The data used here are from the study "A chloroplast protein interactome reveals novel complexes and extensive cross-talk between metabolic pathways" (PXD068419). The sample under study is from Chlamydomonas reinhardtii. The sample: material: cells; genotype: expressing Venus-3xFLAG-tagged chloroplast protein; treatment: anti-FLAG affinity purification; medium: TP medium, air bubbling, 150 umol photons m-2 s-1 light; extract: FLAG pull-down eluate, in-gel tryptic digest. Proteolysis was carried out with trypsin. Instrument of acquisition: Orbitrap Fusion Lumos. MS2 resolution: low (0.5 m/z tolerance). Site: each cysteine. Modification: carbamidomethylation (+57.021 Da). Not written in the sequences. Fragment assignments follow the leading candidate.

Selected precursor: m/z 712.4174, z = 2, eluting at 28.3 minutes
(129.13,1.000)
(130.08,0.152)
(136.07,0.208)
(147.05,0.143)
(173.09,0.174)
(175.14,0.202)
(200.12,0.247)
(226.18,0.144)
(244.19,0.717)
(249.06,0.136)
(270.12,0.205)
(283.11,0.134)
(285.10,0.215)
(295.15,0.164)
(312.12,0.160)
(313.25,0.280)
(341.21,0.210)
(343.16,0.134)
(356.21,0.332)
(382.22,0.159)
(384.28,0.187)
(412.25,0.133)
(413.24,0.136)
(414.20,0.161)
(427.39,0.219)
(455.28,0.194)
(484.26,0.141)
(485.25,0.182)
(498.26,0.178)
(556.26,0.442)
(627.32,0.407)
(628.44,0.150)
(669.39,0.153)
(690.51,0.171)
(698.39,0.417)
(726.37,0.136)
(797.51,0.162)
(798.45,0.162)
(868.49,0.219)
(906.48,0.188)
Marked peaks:
- 129.13: y(1)-H2O
- 147.05: y(1)
- 200.12: b(2)
- 226.18: y(2)-H2O
- 244.19: y(2)
- 295.15: b(3)-H2O
- 313.25: b(3)
- 343.16: y(3)
- 356.21: a(4)
- 384.28: b(4)
- 414.20: y(4)
- 455.28: b(5)
- 485.25: y(5)
- 556.26: y(6) or y(13)++
- 627.32: y(7)
- 628.44: y(7) isotope
- 698.39: y(8)
- 726.37: b(8)
- 797.51: b(9)
- 868.49: b(10)
Peptide: AKLAAEAAAAAAAVPK
ID confidence: confident, 99%
Precursor mass error: +0.6 ppm | Intensity explained: 63% | Bonds covered: 12 of 15 | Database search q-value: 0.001 | From protein: NAD(P)-binding domain-containing protein (CHLRE_06g269050v5, A0A2K3DN68) | Protein's organism: Chlamydomonas reinhardtii | Measured neutral mass: 1422.820 Da